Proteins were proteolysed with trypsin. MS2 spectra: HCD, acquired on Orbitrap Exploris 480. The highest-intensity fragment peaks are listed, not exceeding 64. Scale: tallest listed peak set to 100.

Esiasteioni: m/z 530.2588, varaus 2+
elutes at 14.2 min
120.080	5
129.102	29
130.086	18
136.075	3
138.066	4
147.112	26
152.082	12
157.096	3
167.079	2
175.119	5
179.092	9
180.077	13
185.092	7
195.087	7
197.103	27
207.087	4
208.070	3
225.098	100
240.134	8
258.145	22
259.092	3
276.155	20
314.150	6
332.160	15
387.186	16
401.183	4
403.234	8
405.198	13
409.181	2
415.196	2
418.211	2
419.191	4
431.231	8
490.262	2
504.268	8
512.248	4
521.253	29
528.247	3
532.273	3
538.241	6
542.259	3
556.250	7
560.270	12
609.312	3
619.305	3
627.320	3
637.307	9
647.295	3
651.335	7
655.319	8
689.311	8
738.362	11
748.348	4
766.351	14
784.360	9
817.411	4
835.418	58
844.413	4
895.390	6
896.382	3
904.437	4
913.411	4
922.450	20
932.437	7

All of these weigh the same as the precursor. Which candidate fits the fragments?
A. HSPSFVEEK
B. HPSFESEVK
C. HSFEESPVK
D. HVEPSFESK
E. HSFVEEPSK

A fits best.

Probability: 99%
Ions assigned:
* 120.080 = imm F
* 129.102 = y1-H2O
* 130.086 = y1-NH3
* 147.112 = y1
* 157.096 = internal SP-CO
* 167.079 = internal SP-H2O
* 185.092 = internal SP
* 197.103 = a2
* 207.087 = b2-H2O
* 225.098 = b2
* 258.145 = y2-H2O
* 259.092 = internal EE
* 276.155 = y2
* 314.150 = internal PSF-H2O
* 332.160 = internal PSF
* 387.186 = y3-H2O
* 405.198 = y3
* 409.181 = b4
* 418.211 = y7²⁺
* 419.191 = internal SPSF
* 431.231 = internal PSFV
* 504.268 = y4
* 521.253 = precursor-H2O²⁺
* 538.241 = b5-H2O
* 556.250 = b5
* 560.270 = internal PSFVE
* 627.320 = a6
* 637.307 = b6-H2O
* 651.335 = y5
* 655.319 = b6
* 689.311 = internal PSFVEE
* 738.362 = y6
* 766.351 = b7-H2O
* 784.360 = b7
* 817.411 = y7-H2O
* 835.418 = y7
* 895.390 = b8-H2O
* 904.437 = y8-H2O
* 913.411 = b8
* 922.450 = y8